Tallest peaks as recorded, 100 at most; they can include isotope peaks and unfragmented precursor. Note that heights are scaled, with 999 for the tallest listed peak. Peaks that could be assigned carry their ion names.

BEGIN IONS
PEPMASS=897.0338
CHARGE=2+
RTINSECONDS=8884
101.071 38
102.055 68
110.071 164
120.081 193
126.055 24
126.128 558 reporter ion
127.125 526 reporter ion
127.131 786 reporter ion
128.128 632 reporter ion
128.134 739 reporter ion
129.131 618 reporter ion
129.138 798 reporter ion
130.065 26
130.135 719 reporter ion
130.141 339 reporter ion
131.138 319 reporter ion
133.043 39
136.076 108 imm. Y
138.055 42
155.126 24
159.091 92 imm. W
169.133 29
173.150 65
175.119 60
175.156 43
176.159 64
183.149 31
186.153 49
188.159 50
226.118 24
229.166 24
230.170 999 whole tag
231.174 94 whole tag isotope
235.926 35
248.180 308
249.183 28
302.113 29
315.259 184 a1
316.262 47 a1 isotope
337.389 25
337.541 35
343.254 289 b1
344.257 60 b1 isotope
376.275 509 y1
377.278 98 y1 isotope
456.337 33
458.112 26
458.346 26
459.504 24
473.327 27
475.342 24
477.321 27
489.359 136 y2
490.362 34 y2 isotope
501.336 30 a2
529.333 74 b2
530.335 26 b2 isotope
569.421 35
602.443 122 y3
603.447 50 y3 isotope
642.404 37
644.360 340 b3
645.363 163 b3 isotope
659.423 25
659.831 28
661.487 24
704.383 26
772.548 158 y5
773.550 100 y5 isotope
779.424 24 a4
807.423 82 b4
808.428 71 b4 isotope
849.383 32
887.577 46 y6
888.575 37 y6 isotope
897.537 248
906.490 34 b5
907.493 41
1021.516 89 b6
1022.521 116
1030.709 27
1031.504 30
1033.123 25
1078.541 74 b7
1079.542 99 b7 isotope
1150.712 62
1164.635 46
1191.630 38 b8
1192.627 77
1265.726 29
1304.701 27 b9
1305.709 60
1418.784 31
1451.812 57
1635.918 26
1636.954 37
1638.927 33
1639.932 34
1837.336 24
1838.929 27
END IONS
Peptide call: [TMT6plex]-LWDYVDGILIK[TMT6plex]
Est. probability: 0.99
Runners-up: none close
Elemental formula: C81[13C]8H139N15[15N]2O21 | Theoretical neutral mass: 1792.0541 Da | Precursor mass error: -0.6 ppm | Matched intensity: 78% | Backbone bonds with an ion: 10 of 10

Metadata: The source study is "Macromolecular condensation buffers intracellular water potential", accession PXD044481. Organism: Mus musculus. Experimental condition: material: primary lung fibroblasts; tmt channels: control, hypoosmotic, hyperosmotic, low temperature, high temperature (duplicates) mixed in one run. Digestion protease: trypsin. Acquisition details: instrument Q Exactive, fragmentation HCD.